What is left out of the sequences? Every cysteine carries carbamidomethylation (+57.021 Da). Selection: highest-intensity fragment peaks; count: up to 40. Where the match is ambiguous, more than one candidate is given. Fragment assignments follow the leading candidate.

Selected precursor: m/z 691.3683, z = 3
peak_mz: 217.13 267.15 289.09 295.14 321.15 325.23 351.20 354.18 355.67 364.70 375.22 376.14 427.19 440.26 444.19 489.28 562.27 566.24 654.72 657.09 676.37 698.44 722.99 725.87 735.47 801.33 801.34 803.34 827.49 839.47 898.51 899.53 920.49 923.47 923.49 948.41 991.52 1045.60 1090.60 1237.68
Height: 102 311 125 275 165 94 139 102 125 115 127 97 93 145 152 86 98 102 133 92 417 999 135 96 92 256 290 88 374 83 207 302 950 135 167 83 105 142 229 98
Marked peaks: 375.22 is y3; 698.44 is y6; 827.49 is y7; 898.51 is y8; 1045.60 is y9; 923.47 is y17^2
Best hit: IIPVGCVGACFAEPILDIK - good, 90%
Molecular formula: C94H154N22O26S2 | Monoisotopic mass: 2071.0846 Da | Precursor mass error: -0.7 ppm | Intensity explained: 25% | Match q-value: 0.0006 | Protein match: 4Fe-4S ferredoxin-type domain-containing protein (NEF87_001208, A0ABY6HN34) | Taxon: Candidatus Lokiarchaeum | Observed mass: 2071.083 Da | Order taken from the database: P3-C10, P14-L16, D17-K19

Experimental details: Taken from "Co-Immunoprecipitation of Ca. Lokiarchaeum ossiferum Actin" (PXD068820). The sample was prepared from Candidatus Lokiarchaeum ossiferum. Conditions of this sample: material: formaldehyde-crosslinked cell lysate; treatment: IgG beads (control); extract: immunoprecipitation, on-bead digest. The protease used was trypsin. Data were collected on timsTOF HT.